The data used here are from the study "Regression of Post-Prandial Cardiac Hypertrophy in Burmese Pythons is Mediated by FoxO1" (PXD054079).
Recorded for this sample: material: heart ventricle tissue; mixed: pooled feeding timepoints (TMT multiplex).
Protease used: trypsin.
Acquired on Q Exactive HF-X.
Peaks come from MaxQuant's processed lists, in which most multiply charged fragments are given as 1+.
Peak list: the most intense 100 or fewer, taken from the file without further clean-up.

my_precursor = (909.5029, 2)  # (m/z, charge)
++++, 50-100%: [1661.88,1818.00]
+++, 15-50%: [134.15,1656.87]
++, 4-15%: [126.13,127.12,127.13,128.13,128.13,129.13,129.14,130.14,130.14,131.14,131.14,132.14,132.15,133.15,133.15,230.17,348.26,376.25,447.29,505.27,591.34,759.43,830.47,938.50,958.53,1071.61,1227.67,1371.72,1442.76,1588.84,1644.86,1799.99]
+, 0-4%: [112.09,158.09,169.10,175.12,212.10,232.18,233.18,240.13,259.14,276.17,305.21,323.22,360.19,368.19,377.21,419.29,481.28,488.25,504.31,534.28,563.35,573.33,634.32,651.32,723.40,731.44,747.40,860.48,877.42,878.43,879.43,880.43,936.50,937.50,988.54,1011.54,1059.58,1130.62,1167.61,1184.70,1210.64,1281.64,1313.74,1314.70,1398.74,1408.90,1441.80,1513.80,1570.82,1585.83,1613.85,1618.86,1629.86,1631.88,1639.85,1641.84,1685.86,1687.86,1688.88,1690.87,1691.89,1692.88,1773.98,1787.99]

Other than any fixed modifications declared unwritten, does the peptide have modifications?
Yes, the following: a TMTpro tag on the N-terminus.

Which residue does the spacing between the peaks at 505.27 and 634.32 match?
The match is glutamate (E): gap 129.05, residue mass 129.04.

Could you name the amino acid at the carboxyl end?
It is arginine (R).

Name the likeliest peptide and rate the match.
1. [+304.2071]-AAGSPAAQLLEQTTR 0.99

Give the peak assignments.
175.12,y1
276.17,y2
377.21,y3
505.27,y4
634.32,y5
747.40,y6
860.48,y7
988.54,y8
1059.58,y9
1130.62,y10
1227.67,y11
1314.70,y12
1371.72,y13
1442.76,y14
376.25,b1
447.29,b2
504.31,b3
591.34,b4
759.43,b6
830.47,b7
958.53,b8
1071.61,b9
1184.70,b10
1313.74,b11
1441.80,b12
158.09,y1-NH3
259.14,y2-NH3
360.19,y3-NH3
488.25,y4-NH3
1210.64,y11-NH3
573.33,b4-H2O
348.26,a1
419.29,a2
563.35,a4
731.44,a6
1818.00,p
240.13,int(PAA)
368.19,int(PAAQ)
481.28,int(PAAQL)
112.09,immonium R-NH3
305.21,whole tag
126.13,reporter
127.12,reporter
127.13,reporter
128.13,reporter
128.13,reporter
129.13,reporter
129.14,reporter
130.14,reporter
130.14,reporter
131.14,reporter
131.14,reporter
132.14,reporter
132.15,reporter
133.15,reporter
133.15,reporter
134.15,reporter